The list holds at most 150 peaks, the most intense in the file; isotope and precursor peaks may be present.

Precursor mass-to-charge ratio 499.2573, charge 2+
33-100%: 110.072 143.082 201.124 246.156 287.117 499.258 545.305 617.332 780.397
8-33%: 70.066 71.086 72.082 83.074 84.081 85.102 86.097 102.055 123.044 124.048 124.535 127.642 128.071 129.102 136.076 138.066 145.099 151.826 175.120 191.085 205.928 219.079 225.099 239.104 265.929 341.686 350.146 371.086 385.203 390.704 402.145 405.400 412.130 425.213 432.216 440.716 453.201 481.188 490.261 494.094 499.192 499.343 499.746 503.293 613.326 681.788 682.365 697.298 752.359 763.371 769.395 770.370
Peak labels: y1 +R 175.120 | y2 +A 246.156 | y4 +AD 432.216 | y5 +L 545.305 | y6 +H 682.365 | y6 2+ 341.686 | y7 +S 769.395 | y7 2+ 385.203 | b7 752.359 | y8-H2O 2+ 440.716 | a2 201.124 | precursor 2+ 499.258 | V immonium 72.082 | L/I immonium 86.097 | E immonium 102.055 | H immonium 110.072
Putative peptide: VESHLADAR (prob. 99%)
Formula: C41H68N14O15 | Calculated monoisotopic mass: 996.4989 Da | Backbone bonds with an ion: 6 of 8 | Measured neutral mass: 996.500 Da

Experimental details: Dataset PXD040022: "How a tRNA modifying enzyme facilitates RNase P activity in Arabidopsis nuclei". Organism of origin: Nicotiana benthamiana. Experimental condition: material: leaves; extract: immunoprecipitation. The protease here was trypsin. Mass spectrometer used: Q Exactive.